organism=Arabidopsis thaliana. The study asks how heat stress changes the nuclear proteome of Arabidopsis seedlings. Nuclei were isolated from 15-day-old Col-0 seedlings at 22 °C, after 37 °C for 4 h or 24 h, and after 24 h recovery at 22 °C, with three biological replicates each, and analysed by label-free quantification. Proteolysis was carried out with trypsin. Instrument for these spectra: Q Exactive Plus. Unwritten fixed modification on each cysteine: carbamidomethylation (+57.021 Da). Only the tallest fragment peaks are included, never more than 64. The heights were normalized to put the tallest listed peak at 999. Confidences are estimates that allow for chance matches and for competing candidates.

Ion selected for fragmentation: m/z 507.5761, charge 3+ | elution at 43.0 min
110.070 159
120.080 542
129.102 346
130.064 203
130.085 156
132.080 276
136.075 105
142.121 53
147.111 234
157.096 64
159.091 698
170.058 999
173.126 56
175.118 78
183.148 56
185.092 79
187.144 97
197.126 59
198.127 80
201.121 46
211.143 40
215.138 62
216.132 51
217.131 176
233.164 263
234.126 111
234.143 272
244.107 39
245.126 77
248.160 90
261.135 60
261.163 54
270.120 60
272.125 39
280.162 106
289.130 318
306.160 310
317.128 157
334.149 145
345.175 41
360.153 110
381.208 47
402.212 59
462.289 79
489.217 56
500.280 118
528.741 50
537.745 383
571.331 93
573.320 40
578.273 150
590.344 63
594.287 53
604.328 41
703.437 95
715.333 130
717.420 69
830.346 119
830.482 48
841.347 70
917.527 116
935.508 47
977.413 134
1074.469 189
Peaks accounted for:
H immonium: 110.070
F immonium: 120.080
y(1)-H2O: 129.102
y(1)-NH3: 130.085
y(1): 147.111
W immonium: 159.091
internal LP-CO: 183.148
internal LP: 211.143
y(2)-H2O: 216.132
internal PF-CO: 217.131
y(2): 234.143
internal PF: 245.126
a(2): 306.160
b(2): 334.149
y(3)-H2O: 345.175
internal PFD: 360.153
y(8)++: 489.217
y(9)-H2O++: 528.741
y(9)++: 537.745
y(5): 578.273
y(10)++: 594.287
y(6): 715.333
y(7): 830.346
y(8): 977.413
y(9): 1074.469
Match: WFLPFDHSQESK (confidence 99%)
Mods: none
Precursor error: -2.0 ppm
Explained intensity: 51%